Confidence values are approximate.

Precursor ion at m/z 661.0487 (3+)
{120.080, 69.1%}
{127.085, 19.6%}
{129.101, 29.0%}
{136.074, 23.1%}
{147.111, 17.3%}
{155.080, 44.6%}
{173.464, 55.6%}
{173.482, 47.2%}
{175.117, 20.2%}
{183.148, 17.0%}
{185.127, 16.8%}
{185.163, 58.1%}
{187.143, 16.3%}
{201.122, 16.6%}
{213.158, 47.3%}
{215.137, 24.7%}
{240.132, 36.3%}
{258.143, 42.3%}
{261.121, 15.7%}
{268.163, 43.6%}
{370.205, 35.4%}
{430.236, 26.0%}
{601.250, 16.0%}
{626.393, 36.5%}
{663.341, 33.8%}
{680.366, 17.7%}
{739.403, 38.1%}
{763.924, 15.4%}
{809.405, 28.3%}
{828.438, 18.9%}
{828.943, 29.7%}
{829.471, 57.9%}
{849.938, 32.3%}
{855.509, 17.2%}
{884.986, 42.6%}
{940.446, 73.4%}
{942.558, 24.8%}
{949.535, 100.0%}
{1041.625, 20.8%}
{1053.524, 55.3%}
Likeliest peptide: IVIENEELVLGLTKPASR
Est. probability: 90%
Modified residues: none | Elemental formula: C88H153N23O28 | Calculated monoisotopic mass: 1980.1255 Da | Mass error: -0.6 ppm | Intensity explained: 28% | Backbone bonds with an ion: 8 of 17 | Protein: Twinfilin-1 (ROHU_003826, A0A498NTA0) | Species: Labeo rohita
Assigned peaks:
| m/z | ion |
|---|---|
| 175.117 | y1 |
| 185.163 | a2 |
| 213.158 | b2 |
| 430.236 | y4 |
| 763.924 | y14^2 |
| 809.405 | b7-18 |
| 828.438 | y15^2 |
| 828.943 | y15^2 isotope |
| 829.471 | y8 |
| 884.986 | y16^2 |
| 942.558 | y9 |
| 1041.625 | y10 |
Probable co-eluting peptide: GPIIMELQTYR, 2+, precursor 660.85. Ions: b2 155.080, b3 268.163, y5 680.366, y7 940.446, y8 1053.524

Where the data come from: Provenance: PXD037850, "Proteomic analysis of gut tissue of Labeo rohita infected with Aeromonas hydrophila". The sample was taken from Labeo rohita. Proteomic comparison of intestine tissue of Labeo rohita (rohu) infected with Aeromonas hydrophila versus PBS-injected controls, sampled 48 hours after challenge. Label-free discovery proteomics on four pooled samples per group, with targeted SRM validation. Experimental condition: material: intestine tissue; treatment: vehicle (PBS injection); time: 48 hours post infection. Protein digestion was performed with trypsin. Mass spectrometer: Orbitrap Fusion. Fragmentation method: HCD.